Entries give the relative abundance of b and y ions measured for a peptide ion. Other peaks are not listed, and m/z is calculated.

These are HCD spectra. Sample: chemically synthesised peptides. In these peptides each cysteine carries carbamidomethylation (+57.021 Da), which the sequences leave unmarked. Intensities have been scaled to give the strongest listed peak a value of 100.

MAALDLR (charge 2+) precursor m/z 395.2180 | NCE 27
175.119	7	y1+
203.085	37	b2+
258.661	1	y4++
274.122	15	b3+
288.203	74	y2+
294.179	2	y5++
387.206	2	b4+
403.230	15	y3+
516.314	18	y4+
587.351	100	y5+
658.388	85	y6+

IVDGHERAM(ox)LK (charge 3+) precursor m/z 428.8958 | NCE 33
147.113	51	y1+
213.160	12	b2+
260.197	18	y2+
407.232	2	y3+
450.740	14	y7++
479.250	49	y8++
536.764	100	y9++
586.298	35	y10++
634.370	6	y5+
763.413	12	y6+
957.493	4	y8+

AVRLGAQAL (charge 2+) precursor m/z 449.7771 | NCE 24
132.102	40	y1+
171.113	5	b2+
203.139	51	y2+
284.682	2	b6++
327.214	9	b3+
331.198	3	y3+
348.711	48	b7++
384.230	56	b8++
402.235	1	y4+
440.298	4	b4+
459.256	1	y5+
497.319	5	b5+
568.357	20	b6+
572.340	4	y6+
696.415	100	b7+
728.441	13	y7+
767.452	65	b8+
827.510	1	y8+

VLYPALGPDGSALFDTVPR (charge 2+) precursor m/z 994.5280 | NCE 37
175.119	14	y1+
213.160	35	b2+
272.172	32	y2+
371.240	8	y3+
376.223	5	b3+
472.288	76	y4+
544.313	2	b5+
587.315	14	y5+
637.822	10	y12++
666.333	5	y13++
734.383	18	y6+
806.920	6	y16++
847.467	17	y7+
918.504	19	y8+
1005.536	10	y9+
1062.558	75	y10+
1177.585	12	y11+
1274.638	56	y12+
1331.659	100	y13+
1444.743	27	y14+
1515.780	10	y15+
1516.768	2	b15+
1612.833	25	y16+

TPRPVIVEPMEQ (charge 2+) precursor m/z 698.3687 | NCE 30
147.076	52	y1+
199.108	1	b2+
276.119	16	y2+
355.209	4	b3+
382.245	3	b7++
407.159	4	y3+
446.766	10	b8++
495.293	12	b9++
504.212	57	y4+
551.330	4	b5+
560.813	1	b10++
625.334	2	b11++
633.255	4	y5+
664.414	15	b6+
732.323	1	y6+
763.482	24	b7+
892.525	100	b8+
944.476	1	y8+
989.578	1	b9+
1120.618	24	b10+
1197.630	1	y10+
1249.661	27	b11+

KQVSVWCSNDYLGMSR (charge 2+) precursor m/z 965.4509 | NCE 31
175.119	5	y1+
257.161	15	b2+
262.151	5	y2+
356.229	32	b3+
443.261	15	b4+
450.213	18	y4+
542.330	29	b5+
563.297	10	y5+
726.360	33	y6+
728.409	17	b6+
841.387	5	y7+
888.440	9	b7+
901.403	10	y15++
955.430	5	y8+
1042.462	31	y9+
1202.493	57	y10+
1204.542	14	b10+
1388.572	100	y11+
1487.641	23	y12+
1574.673	47	y13+
1673.741	32	y14+
1801.800	4	y15+

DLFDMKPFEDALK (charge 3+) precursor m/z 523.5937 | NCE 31
147.113	11	y1+
229.118	23	b2+
260.197	6	y2+
331.234	9	y3+
410.216	5	y7++
446.261	6	y4+
474.263	10	y8++
539.784	13	y9++
575.304	6	y5+
597.297	23	y10++
670.831	57	y11++
722.372	4	y6+
819.425	100	y7+
947.520	9	y8+
1078.560	3	y9+
1193.587	1	y10+

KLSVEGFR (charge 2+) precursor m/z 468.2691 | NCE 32
175.119	6	y1+
242.186	6	b2+
322.187	1	y2+
329.218	1	b3+
379.209	13	y3+
428.287	1	b4+
508.251	10	y4+
557.329	1	b5+
607.320	10	y5+
614.351	1	b6+
694.352	100	y6+
807.436	56	y7+

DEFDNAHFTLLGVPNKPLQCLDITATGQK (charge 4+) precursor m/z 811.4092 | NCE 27
147.113	3	y1+
245.077	10	b2+
332.193	3	y3+
359.708	1	y7++
433.241	4	y4+
504.278	5	y5+
539.217	2	b9++
553.779	1	y10++
595.317	24	y16+++
595.759	3	b10++
605.325	9	y6+
628.340	2	y17+++
652.301	4	b11++
680.812	14	b12++
718.409	7	y7+
722.877	3	y13++
730.346	4	b13++
786.924	5	y14++
805.442	8	y22+++
833.436	15	y8+
843.946	2	y15++
892.472	100	y16++
942.006	4	y17++
951.164	4	y26+++
970.517	27	y18++
1000.187	9	y27+++
1027.059	6	y19++
1077.427	4	b9+
1106.551	4	y10+
1190.511	10	b10+
1263.110	2	b22++
1303.595	3	b11+
1360.617	17	b12+
1444.746	6	y13+
1459.685	6	b13+

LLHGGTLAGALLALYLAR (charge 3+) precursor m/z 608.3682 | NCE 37
175.119	41	y1+
246.156	12	y2+
359.240	21	y3+
446.256	15	b10++
522.303	53	y4+
579.325	14	b6+
635.388	53	y5+
706.425	100	y6+
763.446	9	b8+
819.509	54	y7+
820.468	45	b9+
891.505	79	b10+
932.593	13	y8+
1004.589	26	b11+

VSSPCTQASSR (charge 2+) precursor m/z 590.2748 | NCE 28
175.119	1	y1+
187.108	5	b2+
262.151	1	y2+
274.140	1	b3+
349.183	4	y3+
405.182	3	y7++
420.220	5	y4+
453.709	100	y8++
497.225	54	y9++
531.223	1	b5+
540.741	4	y10++
548.279	5	y5+
632.271	1	b6+
649.326	11	y6+
760.329	1	b7+
809.357	6	y7+
831.367	1	b8+
906.410	28	y8+
918.399	1	b9+
993.442	10	y9+
1080.474	5	y10+

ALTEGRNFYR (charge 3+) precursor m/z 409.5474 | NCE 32
175.119	36	y1+
185.128	8	b2+
243.129	1	y3++
286.176	2	b3+
338.182	5	y2+
406.712	37	y6++
471.233	16	y7++
472.240	1	b5+
485.251	3	y3+
521.757	100	y8++
578.299	14	y9++
599.294	8	y4+

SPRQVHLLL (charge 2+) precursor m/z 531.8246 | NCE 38
132.102	12	y1+
235.130	1	b4++
245.186	9	y2+
341.193	3	b3+
353.193	100	b6++
409.735	26	b7++
466.277	2	b8++
469.252	8	b4+
568.320	53	b5+
705.379	60	b6+
818.463	7	b7+